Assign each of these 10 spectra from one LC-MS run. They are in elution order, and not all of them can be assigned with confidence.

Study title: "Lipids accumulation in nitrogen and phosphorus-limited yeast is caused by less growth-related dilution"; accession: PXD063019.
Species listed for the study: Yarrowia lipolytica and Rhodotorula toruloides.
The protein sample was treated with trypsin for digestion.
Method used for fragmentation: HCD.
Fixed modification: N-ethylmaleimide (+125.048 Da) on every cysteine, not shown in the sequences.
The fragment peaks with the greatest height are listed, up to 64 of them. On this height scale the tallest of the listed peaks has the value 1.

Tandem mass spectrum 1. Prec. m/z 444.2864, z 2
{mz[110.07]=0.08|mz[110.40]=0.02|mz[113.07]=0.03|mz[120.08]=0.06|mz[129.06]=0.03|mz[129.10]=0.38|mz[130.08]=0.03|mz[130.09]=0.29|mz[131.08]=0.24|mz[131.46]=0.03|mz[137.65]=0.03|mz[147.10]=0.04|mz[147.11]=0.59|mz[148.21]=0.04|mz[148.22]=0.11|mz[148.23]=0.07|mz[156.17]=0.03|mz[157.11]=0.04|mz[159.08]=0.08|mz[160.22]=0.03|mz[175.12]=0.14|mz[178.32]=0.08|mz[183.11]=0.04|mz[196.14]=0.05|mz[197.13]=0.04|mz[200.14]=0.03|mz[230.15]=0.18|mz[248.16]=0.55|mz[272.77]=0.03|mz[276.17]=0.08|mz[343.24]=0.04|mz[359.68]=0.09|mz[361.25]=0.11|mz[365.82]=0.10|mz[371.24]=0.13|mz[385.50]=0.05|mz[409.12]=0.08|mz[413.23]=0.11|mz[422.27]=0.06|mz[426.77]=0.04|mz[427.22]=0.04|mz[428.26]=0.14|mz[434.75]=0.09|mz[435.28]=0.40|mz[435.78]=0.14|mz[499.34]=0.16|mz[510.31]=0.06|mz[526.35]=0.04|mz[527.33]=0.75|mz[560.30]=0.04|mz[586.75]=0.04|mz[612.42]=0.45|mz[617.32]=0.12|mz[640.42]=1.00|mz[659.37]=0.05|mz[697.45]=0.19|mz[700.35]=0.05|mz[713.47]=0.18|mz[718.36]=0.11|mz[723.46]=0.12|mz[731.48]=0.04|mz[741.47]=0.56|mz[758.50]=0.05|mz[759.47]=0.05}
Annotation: y1-18 129.10; y1-17 130.09; y1 147.11; y2-18 230.15; y2 248.16; y3-18 343.24; y3 361.25; b3 371.24; b4 428.26; precursor-18^2 435.28; precursor-17^2 435.78; a5 499.34; b5-17 510.31; b5 527.33; a6 612.42; b6 640.42; a7 713.47; b7-18 723.46; y7 731.48; b7 741.47
Suggested sequence: RTIGVLTK, fairly high, 85%
Bond coverage: 6 of 7

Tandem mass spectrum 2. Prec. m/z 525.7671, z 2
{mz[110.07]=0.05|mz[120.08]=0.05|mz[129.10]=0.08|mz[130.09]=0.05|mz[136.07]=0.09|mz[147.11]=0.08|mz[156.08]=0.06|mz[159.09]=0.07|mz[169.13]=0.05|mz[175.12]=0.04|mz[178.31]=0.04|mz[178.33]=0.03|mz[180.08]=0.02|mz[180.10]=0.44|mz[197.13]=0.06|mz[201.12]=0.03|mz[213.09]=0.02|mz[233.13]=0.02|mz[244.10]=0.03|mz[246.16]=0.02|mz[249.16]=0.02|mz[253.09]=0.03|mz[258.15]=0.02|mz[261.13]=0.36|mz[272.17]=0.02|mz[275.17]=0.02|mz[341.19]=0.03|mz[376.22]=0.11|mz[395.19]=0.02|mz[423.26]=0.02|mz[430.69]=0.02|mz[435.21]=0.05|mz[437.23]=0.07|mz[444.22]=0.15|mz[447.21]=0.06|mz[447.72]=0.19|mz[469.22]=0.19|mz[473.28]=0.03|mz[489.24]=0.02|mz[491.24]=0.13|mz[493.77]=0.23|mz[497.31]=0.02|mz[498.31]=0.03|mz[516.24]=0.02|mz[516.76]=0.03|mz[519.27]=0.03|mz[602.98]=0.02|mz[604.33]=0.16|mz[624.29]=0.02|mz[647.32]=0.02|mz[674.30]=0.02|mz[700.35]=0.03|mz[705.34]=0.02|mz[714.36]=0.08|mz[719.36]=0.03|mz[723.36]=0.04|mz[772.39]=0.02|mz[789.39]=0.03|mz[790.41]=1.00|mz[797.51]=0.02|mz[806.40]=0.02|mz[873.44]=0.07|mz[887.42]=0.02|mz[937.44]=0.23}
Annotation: y1-18 129.10; y1-17 130.09; y1 147.11; immonium W 159.09; b2-64 197.13; y2-17 258.15; b2 261.13; y2 275.17; y3 376.22; y7-64^2 437.23; b3 447.21; y7^2 469.22; y4 491.24; precursor-64^2 493.77; int. WIDT 516.24; precursor-18^2 516.76; y5 604.33; y6 790.41; y7-64 873.44; y7 937.44
Suggested sequence: IM(+15.99)WIDTQK, high, 99%
Bond coverage: 7 of 7

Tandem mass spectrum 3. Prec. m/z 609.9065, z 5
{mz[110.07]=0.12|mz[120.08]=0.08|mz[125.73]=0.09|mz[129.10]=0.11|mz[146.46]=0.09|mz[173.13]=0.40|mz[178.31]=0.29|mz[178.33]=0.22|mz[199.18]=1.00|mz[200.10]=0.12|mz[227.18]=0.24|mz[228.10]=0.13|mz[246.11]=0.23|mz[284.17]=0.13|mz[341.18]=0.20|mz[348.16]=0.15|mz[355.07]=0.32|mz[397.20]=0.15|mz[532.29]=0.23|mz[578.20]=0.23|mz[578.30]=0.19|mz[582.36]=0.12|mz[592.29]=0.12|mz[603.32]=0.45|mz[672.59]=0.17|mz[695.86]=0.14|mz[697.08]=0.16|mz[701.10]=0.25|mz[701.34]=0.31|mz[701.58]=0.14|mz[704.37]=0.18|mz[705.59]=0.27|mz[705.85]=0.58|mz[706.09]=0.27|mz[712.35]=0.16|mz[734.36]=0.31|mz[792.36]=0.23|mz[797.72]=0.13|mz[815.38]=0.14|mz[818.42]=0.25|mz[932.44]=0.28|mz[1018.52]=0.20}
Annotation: no ion series assigned
Suggested sequence: no reliable match

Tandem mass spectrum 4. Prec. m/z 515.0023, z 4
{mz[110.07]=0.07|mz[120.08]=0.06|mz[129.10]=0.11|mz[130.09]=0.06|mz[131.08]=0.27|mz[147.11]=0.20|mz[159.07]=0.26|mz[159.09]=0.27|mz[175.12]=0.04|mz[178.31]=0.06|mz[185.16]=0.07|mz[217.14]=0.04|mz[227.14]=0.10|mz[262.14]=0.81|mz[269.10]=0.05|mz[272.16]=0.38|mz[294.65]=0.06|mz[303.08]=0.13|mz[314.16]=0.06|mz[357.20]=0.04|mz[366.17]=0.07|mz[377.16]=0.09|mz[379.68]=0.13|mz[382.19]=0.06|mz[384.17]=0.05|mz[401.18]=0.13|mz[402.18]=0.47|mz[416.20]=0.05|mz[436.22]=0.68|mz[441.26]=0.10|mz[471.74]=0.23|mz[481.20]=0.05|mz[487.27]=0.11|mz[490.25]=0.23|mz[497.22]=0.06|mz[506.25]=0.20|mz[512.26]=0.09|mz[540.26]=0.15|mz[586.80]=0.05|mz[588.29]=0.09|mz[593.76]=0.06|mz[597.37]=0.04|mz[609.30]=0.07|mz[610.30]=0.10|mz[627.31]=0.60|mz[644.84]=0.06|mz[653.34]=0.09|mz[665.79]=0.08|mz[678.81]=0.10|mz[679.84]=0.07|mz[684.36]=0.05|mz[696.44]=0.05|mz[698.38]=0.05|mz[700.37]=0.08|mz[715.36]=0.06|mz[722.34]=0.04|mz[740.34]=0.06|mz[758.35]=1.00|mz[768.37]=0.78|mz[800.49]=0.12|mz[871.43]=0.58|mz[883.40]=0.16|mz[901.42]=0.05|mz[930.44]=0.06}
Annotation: immonium H 110.07; y1-18 129.10; y1-17 130.09; y1 147.11; b5^2 294.65; y8^2 436.22; b4 441.26; b5 588.29; y10^2 593.76; y12^2 678.81; y8 871.43
Suggested sequence: RGVQM(+15.99)IGLSCNELGSHSK, fairly high, 90%
Bond coverage: 6 of 17

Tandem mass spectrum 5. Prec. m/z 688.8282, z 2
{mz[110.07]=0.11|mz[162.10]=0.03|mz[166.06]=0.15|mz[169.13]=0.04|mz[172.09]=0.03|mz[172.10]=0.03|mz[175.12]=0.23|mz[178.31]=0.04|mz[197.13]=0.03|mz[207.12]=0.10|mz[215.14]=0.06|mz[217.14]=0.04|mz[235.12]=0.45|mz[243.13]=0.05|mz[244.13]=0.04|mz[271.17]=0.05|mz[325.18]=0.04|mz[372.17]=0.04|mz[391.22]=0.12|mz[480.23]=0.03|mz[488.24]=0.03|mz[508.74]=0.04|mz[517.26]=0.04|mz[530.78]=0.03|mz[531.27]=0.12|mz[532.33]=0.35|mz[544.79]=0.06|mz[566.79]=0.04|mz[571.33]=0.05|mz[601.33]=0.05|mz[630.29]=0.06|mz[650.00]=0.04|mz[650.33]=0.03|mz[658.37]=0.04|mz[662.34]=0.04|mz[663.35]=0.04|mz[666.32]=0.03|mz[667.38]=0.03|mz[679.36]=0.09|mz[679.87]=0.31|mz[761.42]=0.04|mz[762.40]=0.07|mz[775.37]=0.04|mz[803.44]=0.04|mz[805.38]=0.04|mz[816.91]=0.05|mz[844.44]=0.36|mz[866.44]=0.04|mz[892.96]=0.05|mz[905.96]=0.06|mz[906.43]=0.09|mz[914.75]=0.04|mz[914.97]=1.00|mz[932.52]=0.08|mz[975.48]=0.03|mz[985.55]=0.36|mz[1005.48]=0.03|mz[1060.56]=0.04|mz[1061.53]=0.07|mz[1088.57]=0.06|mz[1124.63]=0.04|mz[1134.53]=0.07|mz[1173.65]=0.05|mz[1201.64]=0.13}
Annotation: a2 215.14; b2 243.13; b3 372.17; y5-17 630.29; y6 775.37; y8 1005.48; y9 1134.53
Suggested sequence: LEEVMQQWEGK, fairly high, 85%
Bond coverage: 3 of 10

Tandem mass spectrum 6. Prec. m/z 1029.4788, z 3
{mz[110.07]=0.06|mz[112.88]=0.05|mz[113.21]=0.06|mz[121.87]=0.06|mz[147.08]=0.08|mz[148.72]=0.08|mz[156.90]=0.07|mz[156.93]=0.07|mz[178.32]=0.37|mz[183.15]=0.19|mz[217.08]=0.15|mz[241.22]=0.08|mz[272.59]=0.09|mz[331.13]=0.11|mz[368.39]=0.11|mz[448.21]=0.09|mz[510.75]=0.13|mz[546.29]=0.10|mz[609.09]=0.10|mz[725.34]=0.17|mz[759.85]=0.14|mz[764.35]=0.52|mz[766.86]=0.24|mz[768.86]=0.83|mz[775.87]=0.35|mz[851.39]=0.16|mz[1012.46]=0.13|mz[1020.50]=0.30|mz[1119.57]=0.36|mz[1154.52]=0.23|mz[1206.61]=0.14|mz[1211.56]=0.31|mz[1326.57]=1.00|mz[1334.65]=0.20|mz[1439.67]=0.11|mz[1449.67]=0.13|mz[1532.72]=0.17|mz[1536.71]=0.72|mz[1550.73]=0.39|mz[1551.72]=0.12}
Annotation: immonium H 110.07; int. DT 217.08; int. SGAD 331.13; b10^2 510.75; b15^2 725.34; y14-18^2 759.85; y6 764.35; b16-18^2 766.86; y14^2 768.86; b16^2 775.87; b10 1020.50; b11 1119.57; y10 1154.52; b12 1206.61; y11 1211.56; y12 1326.57; b14 1334.65; b15 1449.67; b16-18 1532.72; y14 1536.71; b16 1550.73
Suggested sequence: TPLHPMASGQVSGADTPIDGTTTSPFEEDK, fairly high, 90%
Bond coverage: 10 of 29

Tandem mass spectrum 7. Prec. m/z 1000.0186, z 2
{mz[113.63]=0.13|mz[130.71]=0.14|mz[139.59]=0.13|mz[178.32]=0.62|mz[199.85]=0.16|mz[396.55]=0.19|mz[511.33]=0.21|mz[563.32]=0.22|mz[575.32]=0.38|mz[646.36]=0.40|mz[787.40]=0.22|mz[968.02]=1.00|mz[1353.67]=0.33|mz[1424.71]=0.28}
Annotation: b5 563.32; y5 575.32; y6 646.36; y14^2 787.40; b12 1353.67; b13 1424.71
Suggested sequence: AILQHDSEFQAIAPM(+15.99)LAK, low, 60%

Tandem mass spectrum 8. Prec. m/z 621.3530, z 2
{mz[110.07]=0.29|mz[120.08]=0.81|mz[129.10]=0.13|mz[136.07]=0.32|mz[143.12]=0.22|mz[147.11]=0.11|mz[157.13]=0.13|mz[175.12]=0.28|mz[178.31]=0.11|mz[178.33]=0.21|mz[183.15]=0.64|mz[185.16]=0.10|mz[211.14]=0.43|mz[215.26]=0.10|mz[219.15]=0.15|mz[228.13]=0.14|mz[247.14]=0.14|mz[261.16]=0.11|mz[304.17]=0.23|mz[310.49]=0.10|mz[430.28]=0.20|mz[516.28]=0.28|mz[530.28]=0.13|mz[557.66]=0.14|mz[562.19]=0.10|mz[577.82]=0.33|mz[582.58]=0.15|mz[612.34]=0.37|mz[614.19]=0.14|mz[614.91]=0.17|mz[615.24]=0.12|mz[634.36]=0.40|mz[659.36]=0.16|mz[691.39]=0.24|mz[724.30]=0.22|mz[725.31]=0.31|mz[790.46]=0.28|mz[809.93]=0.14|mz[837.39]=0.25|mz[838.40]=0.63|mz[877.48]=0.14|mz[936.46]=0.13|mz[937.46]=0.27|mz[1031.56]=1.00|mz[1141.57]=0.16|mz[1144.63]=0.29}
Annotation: no ion series assigned
Suggested sequence: unknown

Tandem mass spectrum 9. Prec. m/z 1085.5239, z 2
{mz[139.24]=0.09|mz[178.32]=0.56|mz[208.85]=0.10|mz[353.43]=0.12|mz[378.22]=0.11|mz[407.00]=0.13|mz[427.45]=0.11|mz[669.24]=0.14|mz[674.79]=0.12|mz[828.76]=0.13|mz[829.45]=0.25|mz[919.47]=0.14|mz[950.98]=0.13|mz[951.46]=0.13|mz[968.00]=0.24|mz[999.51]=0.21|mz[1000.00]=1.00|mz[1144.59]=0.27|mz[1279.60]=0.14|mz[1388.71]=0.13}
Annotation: b8 669.24; y8 829.45; y11 1144.59; y13 1388.71
Suggested sequence: (-17.03)-QAEGGEGGIMITVDPVTGAQTR, low, 60%

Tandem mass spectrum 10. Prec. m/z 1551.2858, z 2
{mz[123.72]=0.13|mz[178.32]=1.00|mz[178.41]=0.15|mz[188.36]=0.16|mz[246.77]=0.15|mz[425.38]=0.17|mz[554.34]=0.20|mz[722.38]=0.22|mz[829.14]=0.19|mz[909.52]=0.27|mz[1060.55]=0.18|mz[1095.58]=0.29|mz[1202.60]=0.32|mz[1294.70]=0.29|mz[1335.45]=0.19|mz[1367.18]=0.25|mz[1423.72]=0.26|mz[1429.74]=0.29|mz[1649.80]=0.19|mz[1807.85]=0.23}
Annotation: b6 554.34; b8-17 722.38; b10 909.52; b11 1095.58; y10 1202.60; b13 1294.70; y25^2 1367.18; y26^2 1423.72; y12 1429.74; y14 1649.80
Suggested sequence: AAILGQQGGIWAQSAGYNLSQEEQNNLIK, fairly high, 90%
Bond coverage: 9 of 28; Species: Rhodotorula toruloides